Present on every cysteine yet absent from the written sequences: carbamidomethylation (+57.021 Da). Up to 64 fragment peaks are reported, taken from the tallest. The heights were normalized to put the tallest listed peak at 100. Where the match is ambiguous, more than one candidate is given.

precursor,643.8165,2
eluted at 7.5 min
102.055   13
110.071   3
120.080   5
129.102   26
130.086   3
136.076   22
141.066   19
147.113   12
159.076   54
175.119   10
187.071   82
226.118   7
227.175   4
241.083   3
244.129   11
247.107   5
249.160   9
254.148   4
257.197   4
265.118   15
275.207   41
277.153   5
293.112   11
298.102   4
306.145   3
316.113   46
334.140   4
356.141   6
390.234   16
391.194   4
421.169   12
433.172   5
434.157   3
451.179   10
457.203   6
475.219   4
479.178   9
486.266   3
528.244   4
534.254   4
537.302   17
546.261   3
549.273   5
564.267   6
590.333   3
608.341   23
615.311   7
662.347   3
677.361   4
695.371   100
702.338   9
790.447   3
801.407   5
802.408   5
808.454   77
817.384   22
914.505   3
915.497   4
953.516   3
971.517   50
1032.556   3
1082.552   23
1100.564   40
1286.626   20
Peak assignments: 147.11 y1, 275.21 y2, 390.23 y3, 537.30 y4, 608.34 y5, 695.37 y6, 808.45 y7, 971.52 y8, 486.27 y8++, 1100.56 y9, 615.31 y10++, 187.07 b2, 316.11 b3, 479.18 b4, 129.10 y1-H2O, 130.09 y1-NH3, 257.20 y2-H2O, 590.33 y5-H2O, 677.36 y6-H2O, 790.45 y7-H2O, 953.52 y8-H2O, 1082.55 y9-H2O, 298.10 b3-H2O, 159.08 a2, 451.18 a4, 1286.63 precursor, 244.13 int(DK), 249.16 int(YL-CO), 265.12 int(EY-CO), 277.15 int(YL), 293.11 int(EY), 306.15 int(SAF), 334.14 int(AFD), 391.19 int(FDK), 421.17 int(SAFD), 102.06 imm E, 120.08 imm F, 136.08 imm Y
Match: GEEYLSAFDKK
Match confidence: confident
Modified residues: none
Elemental formula: C58H87N13O20
Monoisotopic mass: 1285.6190 Da
Precursor mass error: -0.5 ppm
Explained intensity: 84%
Precursor neutral mass: 1285.618 Da

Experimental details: Cleavage enzyme: trypsin. Mass spectrometer: Orbitrap Fusion Lumos.